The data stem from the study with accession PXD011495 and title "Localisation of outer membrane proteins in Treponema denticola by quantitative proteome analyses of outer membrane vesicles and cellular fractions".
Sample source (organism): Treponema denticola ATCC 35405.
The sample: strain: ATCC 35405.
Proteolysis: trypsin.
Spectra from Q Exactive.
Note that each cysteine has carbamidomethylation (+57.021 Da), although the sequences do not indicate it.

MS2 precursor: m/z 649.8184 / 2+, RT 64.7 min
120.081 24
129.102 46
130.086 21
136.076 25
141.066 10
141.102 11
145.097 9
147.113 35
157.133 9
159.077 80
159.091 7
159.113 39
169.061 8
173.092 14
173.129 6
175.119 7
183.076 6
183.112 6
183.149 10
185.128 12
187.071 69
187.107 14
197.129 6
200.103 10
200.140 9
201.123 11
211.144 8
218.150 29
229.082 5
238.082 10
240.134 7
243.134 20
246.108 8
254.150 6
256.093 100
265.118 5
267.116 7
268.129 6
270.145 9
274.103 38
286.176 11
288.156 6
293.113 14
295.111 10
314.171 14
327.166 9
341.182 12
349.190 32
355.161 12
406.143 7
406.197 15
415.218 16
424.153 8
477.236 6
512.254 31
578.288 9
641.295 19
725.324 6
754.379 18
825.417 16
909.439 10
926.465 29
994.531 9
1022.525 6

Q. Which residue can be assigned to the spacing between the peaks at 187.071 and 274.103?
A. For a gap of 87.032, the match is serine (S), with residue mass 87.032.

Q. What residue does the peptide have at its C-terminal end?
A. Lysine (K).

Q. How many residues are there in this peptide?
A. 12 residues in total.

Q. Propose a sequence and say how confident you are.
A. DASVTAIEYMAK, confident

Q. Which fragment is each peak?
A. y1-18 = 129.102 | y1-17 = 130.086 | imm. Y = 136.076 | int TA-28 = 145.097 | y1 = 147.113 | int AI-28 = 157.133 | a2 = 159.077 | int SV-28 = 159.113 | b2-18 = 169.061 | int TA = 173.092 | int AI = 185.128 | b2 = 187.071 | int SV = 187.107 | y2-18 = 200.140 | y2-17 = 201.123 | y2 = 218.150 | int IE = 243.134 | a3 = 246.108 | b3-18 = 256.093 | int EY-28 = 265.118 | int YM-28 = 267.116 | int SVT-18 = 270.145 | b3 = 274.103 | int TAI = 286.176 | int SVT = 288.156 | int EY = 293.113 | int YM = 295.111 | int AIE = 314.171 | y3 = 349.190 | b4-18 = 355.161 | int EYM-18 = 406.143 | int IEY = 406.197 | int TAIE = 415.218 | int EYM = 424.153 | int AIEY = 477.236 | y4 = 512.254 | y5 = 641.295 | y6 = 754.379 | y7 = 825.417 | y8-17 = 909.439 | y8 = 926.465

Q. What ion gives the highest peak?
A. m/z 256.093 is labelled b3-18, which refers to the first 3 residues (DAS), charge 1+ after loss of water.